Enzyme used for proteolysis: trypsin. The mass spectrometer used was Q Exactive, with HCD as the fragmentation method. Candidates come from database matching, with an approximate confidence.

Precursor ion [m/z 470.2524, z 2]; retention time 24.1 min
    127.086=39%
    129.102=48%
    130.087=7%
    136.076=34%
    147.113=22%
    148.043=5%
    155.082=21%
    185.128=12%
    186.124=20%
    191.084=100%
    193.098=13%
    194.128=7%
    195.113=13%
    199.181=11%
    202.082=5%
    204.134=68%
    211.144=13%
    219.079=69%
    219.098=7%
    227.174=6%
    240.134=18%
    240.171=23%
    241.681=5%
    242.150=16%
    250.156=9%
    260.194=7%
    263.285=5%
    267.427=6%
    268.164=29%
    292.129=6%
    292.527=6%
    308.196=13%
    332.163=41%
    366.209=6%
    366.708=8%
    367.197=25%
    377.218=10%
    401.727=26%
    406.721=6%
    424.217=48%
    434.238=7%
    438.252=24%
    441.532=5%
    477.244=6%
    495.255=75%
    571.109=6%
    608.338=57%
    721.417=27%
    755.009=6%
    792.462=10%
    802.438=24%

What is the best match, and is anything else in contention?
M[Oxidation]ALIAGYGK
Estimated confidence: firm, 99%

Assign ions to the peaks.
147.113 y1
204.134 y2
367.197 y3
424.217 y4
495.255 y5
608.338 y6
721.417 y7
792.462 y8
219.079 b2
332.163 b3
129.102 y1-H2O
130.087 y1-NH3
186.124 y2-H2O
155.082 b2-CH4SO
268.164 b3-CH4SO
191.084 a2
438.252 parent-CH4SO²⁺
185.128 int AL
199.181 int LI-CO
227.174 int LI
242.150 int IAG
292.129 int AGY
136.076 Imm-Y

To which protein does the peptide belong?
Lipid-binding protein (DASC09_013650, A0AAV5QI27, Saccharomycopsis crataegensis), residues 213 to 221.

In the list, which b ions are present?
b2 and b3.